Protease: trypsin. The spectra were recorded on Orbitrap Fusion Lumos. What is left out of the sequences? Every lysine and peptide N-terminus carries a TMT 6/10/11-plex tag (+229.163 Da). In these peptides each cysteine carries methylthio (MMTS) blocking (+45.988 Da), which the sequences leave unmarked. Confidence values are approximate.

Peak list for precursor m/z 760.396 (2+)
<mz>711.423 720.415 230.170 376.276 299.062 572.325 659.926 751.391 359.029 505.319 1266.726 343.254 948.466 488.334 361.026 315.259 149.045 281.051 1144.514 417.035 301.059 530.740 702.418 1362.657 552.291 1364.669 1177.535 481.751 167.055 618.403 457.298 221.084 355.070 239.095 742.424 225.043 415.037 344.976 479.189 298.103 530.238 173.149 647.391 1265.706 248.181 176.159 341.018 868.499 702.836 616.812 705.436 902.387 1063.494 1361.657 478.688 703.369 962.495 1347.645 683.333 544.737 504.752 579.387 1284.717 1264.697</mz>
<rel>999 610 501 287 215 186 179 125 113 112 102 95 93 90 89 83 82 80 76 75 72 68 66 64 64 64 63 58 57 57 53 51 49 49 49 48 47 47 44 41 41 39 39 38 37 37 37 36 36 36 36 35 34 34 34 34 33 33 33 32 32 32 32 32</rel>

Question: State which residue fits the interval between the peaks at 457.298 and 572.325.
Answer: The two peaks differ by 115.027; this matches aspartate (D), residue mass 115.027.

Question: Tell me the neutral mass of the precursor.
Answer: 1518.777 Da, obtained as 2 × (m/z − 1.00728).

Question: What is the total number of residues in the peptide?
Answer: Residue count: 8.

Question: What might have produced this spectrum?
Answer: LNDY[+79.9663]SIEK
Estimated confidence: 0.99
Other possibilities: nothing close

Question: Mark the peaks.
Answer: {"230.17": "intact tag", "376.28": "y1", "572.33": "b3", "751.39": "parent-H2O(2+)", "505.32": "y2", "343.25": "b1", "948.47": "y5", "315.26": "a1", "1144.51": "b7", "1177.54": "y7", "618.40": "y3", "457.30": "b2", "705.44": "y4", "902.39": "b5", "1063.49": "y6"}